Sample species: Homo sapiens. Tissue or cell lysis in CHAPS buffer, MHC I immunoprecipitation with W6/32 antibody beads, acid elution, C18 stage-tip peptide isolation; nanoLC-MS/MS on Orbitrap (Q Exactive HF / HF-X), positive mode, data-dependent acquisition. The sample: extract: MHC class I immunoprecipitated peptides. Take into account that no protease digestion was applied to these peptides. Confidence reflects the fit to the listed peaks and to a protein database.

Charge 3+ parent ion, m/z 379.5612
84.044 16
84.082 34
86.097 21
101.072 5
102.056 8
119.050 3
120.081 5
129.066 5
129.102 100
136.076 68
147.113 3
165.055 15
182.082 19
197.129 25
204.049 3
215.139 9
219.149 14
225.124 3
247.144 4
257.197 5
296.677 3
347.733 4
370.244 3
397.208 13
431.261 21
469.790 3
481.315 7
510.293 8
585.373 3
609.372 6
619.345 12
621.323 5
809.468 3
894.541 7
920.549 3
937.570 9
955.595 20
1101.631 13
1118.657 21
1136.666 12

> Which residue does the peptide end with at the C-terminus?
Y, tyrosine.

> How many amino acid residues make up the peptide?
Length: 9 residues.

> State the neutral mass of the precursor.
M = (m/z − 1.00728) × 3 = 1135.662 Da.

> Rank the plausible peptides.
1. EIKKQLSKY 99%

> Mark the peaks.
84.04 [Imm-E-H2O], 84.08 [Imm-K-NH3], 86.10 [Imm-L/I], 101.07 [Imm-Q], 102.06 [a1], 136.08 [Imm-Y], 182.08 [y1], 215.14 [a2], 225.12 [b2-H2O], 370.24 [int. KQL], 397.21 [y3], 469.79 [b8-NH3++], 481.32 [b4-H2O], 510.29 [y4], 609.37 [b5-H2O], 621.32 [y5-NH3], 894.54 [y7], 955.60 [b8], 1136.67 [precursor]

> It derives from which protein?
Zinc transporter ZIP6 (SLC39A6, Q13433), residues 465 to 473.

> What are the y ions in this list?
y1, y3, y4 and y7.

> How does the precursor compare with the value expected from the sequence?
theoretical_mz=379.5606; error=+1.5 ppm.

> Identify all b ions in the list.
b8.